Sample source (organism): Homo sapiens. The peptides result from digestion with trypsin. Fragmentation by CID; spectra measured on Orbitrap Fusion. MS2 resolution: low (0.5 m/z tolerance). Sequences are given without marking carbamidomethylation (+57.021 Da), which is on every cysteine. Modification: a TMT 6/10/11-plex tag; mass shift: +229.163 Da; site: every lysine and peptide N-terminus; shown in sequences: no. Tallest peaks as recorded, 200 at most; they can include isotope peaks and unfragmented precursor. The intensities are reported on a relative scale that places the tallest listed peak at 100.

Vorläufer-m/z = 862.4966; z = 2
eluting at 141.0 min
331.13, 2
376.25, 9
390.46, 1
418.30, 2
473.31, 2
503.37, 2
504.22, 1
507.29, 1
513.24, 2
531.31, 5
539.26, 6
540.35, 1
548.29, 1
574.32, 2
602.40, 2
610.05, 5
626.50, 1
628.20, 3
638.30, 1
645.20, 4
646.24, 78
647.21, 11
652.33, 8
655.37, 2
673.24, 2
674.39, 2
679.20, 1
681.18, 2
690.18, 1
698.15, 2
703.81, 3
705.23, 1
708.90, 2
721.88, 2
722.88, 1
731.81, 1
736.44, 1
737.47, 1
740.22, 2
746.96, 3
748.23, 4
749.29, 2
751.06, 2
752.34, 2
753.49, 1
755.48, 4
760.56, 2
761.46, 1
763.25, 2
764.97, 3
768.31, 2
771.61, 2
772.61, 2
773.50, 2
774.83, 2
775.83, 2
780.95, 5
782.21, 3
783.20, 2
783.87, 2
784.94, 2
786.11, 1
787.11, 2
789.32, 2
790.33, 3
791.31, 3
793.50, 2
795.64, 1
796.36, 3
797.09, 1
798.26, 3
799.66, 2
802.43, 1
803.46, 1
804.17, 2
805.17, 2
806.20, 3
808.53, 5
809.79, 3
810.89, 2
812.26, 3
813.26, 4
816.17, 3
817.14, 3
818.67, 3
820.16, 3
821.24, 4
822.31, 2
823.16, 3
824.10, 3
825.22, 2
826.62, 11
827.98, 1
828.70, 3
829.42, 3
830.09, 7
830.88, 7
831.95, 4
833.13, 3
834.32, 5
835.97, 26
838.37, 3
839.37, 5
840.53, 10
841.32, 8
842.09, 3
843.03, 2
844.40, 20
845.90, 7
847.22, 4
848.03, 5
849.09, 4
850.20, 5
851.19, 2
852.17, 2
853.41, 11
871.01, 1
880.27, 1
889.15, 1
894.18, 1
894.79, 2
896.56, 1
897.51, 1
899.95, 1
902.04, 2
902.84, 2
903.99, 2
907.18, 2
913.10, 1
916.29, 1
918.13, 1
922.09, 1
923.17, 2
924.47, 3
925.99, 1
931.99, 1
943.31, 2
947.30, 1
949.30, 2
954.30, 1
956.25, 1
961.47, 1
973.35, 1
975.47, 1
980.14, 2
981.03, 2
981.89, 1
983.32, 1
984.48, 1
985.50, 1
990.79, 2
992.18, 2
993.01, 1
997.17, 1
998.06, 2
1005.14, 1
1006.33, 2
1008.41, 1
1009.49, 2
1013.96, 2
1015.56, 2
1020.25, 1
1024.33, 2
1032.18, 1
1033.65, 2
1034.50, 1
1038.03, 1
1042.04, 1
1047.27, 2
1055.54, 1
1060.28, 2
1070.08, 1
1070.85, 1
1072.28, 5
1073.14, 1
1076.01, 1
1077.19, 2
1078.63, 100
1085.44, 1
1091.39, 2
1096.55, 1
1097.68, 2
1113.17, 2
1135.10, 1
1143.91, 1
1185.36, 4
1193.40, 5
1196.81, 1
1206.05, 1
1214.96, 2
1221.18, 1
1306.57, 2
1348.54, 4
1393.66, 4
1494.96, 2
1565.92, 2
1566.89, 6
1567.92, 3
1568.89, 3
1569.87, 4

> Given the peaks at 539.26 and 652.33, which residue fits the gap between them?
Observed 113.07, residue mass 113.08, matched to leucine or isoleucine (L/I).

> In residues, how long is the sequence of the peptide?
Length: 11 residues.

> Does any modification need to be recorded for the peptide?
No, none.

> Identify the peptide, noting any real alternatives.
1) TSLDPSLEIYK [99%]

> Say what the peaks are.
ion	m/z
y(1)	376.25
b(2)	418.30
a(3)	503.37
b(3)	531.31
y(2)	539.26
y(2) M+1	540.35
b(4)-H2O	628.20
b(4)	646.24
b(4) M+1	647.21
y(3)	652.33
b(6)-H2O	812.26
precursor-H2O++	853.41
b(7)	943.31
y(7)	1078.63
b(10)	1348.54
y(10)	1393.66

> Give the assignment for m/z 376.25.
m/z 376.25 is labelled y(1), which refers to the last residue (K), charge 1+.

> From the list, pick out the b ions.
b2, b3, b4, b7 and b10.

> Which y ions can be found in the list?
y1, y2, y3, y7 and y10.